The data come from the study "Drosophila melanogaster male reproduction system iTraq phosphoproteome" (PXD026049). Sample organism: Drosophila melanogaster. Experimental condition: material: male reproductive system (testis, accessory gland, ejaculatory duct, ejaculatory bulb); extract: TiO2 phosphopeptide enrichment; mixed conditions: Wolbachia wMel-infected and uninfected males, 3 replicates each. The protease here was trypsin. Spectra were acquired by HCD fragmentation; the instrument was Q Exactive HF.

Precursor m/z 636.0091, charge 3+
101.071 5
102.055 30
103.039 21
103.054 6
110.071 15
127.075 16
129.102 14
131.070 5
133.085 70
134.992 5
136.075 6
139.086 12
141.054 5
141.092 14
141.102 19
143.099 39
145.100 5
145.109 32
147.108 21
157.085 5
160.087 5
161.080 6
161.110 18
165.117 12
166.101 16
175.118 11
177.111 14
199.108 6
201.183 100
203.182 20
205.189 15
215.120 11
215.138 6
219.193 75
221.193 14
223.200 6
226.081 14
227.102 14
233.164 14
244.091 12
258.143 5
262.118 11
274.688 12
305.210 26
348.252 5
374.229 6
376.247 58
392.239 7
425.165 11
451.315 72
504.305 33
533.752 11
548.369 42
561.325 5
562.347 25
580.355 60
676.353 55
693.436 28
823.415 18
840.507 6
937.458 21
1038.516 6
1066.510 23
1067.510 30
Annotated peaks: 451.315 [y(1) +K[+304.2054]], 580.355 [y(2) +E], 693.436 [y(3) +I], 840.507 [y(4) +F], 376.247 [b(1) +[+304.2054]-A], 504.305 [b(2) +Q], 561.325 [b(3) +G], 676.353 [b(4) +D], 823.415 [b(5) +F], 937.458 [b(6) +N], 1066.510 [b(7) +E], 562.347 [y(2)-18], 348.252 [a(1)], 101.071 [imm Q], 102.055 [imm E], 305.210 [cleaved tag], 1067.510 [b(7) isotope]
Interpretation: [+304.2054]-AQGDFNEFIEK[+304.2054]
Reliability: almost certain, 99%
Other possibilities: -
PTMs: an iTRAQ 8-plex tag on the N-terminus and an iTRAQ 8-plex tag on K11
Calculated mass: 1905.0094 Da
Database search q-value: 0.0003
Neutral mass: 1905.005 Da
Order taken from the database: none